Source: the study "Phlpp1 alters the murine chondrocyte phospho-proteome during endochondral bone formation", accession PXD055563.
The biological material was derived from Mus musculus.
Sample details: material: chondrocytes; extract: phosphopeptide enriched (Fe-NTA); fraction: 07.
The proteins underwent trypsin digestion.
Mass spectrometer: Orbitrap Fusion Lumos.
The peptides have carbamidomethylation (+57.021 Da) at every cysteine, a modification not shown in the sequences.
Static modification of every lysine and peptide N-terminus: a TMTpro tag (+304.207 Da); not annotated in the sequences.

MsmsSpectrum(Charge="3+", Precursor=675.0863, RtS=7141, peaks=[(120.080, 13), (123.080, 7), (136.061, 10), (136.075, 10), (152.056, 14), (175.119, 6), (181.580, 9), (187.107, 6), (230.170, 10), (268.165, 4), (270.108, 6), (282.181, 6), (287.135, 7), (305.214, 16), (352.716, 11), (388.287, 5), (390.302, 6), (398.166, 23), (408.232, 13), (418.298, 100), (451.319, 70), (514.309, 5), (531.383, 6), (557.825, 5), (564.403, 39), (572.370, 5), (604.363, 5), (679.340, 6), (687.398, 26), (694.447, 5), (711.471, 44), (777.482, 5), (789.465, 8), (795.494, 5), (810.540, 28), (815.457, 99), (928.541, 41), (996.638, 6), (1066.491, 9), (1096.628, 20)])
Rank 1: IPGDQIVSVVFIK (very high)
Chemical formula: C83[13C]14H161N17[15N]4O24
Theoretical neutral mass: 2022.2374 Da
Precursor mass error: -0.2 ppm
Explained intensity: 77%
Cleavages seen: 10 of 12
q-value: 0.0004
Source protein: Basement membrane-specific heparan sulfate proteoglycan core protein (Hspg2, Q05793)
Residues: 126-138
Taxon: Mus musculus
Order taken from the database: P2-G3, S8-V9
Ion assignments: 451.32 -> y1, 564.40 -> y2, 711.47 -> y3, 810.54 -> y4, 996.64 -> y6, 418.30 -> b1, 572.37 -> b3, 687.40 -> b4, 815.46 -> b5, 928.54 -> b6, 694.45 -> y3-NH3, 1096.63 -> b8-H2O, 390.30 -> a1, 187.11 -> int VS, 270.11 -> int PGD, 398.17 -> int PGDQ, 120.08 -> immonium F, 305.21 -> whole tag